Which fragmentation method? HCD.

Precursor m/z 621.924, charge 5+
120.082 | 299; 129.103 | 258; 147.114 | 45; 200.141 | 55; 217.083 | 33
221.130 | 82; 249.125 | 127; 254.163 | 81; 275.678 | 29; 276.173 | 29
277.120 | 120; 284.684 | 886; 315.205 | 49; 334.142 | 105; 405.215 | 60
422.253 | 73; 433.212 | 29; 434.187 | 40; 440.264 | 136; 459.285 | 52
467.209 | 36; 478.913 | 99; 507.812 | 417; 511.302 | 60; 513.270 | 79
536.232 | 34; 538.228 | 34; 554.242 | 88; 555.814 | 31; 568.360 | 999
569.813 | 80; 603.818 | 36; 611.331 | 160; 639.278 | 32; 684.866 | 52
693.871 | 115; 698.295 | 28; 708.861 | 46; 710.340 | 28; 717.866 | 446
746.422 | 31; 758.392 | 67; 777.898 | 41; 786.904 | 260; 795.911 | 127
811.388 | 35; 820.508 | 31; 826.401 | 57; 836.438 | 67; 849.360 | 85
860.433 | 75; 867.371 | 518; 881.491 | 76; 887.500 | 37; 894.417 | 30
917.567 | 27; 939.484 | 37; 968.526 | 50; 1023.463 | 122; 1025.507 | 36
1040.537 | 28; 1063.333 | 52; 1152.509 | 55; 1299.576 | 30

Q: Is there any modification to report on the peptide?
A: None to report.

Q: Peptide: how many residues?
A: A total of 29 residues.

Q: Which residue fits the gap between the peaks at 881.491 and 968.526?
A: For a gap of 87.035, the match is serine (S), with residue mass 87.032.

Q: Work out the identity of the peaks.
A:
| m/z | ion |
|---|---|
| 120.082 | immonium F |
| 129.103 | y1-H2O |
| 147.114 | y1 |
| 200.141 | b2 |
| 217.083 | int SE |
| 221.130 | int TF-CO |
| 249.125 | int TF |
| 254.163 | int PR |
| 276.173 | y5-NH3++ |
| 277.120 | int FE |
| 284.684 | y5++ |
| 315.205 | y3 |
| 334.142 | int FEG |
| 422.253 | int PRPA |
| 433.212 | int FEGV |
| 467.209 | int PMTH |
| 478.913 | y13+++ |
| 513.270 | b10++ |
| 554.242 | int PMTHS |
| 568.360 | y5 |
| 569.813 | b11++ |
| 603.818 | y11++ |
| 611.331 | b12-H2O++ |
| 684.866 | b13-H2O++ |
| 693.871 | b13++ |
| 708.861 | y13-H2O++ |
| 717.866 | y13++ |
| 758.392 | b14++ |
| 777.898 | b15-H2O++ |
| 786.904 | b15++ |
| 795.911 | y15++ |
| 836.438 | b16++ |
| 860.433 | y16++ |
| 881.491 | y8 |
| 968.526 | y9 |

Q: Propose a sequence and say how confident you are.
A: AKKPPSEASELTFEGVPMTHSPTDPRPAK
Confidence: 0.99